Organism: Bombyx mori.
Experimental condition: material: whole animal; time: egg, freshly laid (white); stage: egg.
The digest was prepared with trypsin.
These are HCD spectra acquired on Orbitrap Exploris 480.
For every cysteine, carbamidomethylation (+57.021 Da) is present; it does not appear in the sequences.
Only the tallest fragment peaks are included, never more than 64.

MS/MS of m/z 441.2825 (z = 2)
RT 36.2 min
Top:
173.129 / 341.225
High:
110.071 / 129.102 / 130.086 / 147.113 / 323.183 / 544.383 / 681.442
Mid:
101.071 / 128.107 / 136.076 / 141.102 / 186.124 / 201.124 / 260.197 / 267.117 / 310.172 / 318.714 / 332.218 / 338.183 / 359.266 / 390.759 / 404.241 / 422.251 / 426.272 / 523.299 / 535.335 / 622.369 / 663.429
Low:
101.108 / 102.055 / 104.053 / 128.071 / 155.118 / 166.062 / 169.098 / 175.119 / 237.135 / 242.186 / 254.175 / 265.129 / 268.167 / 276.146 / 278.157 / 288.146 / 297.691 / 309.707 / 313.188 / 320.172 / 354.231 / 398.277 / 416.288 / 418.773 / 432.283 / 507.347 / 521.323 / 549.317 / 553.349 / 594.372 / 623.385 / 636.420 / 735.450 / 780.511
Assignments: a_1 (101.108) | imm E (102.055) | imm H (110.071) | y_1-H2O (129.102) | y_1-NH3 (130.086) | y_1 (147.113) | y_2-H2O (242.186) | y_2 (260.197) | y_5^2+ (313.188) | y_3 (359.266) | b_4 (523.299) | a_5 (594.372) | b_5 (622.369) | b_6 (735.450)
Suggested sequence: KKHEVLK 60%
Neutral mass: 880.550 Da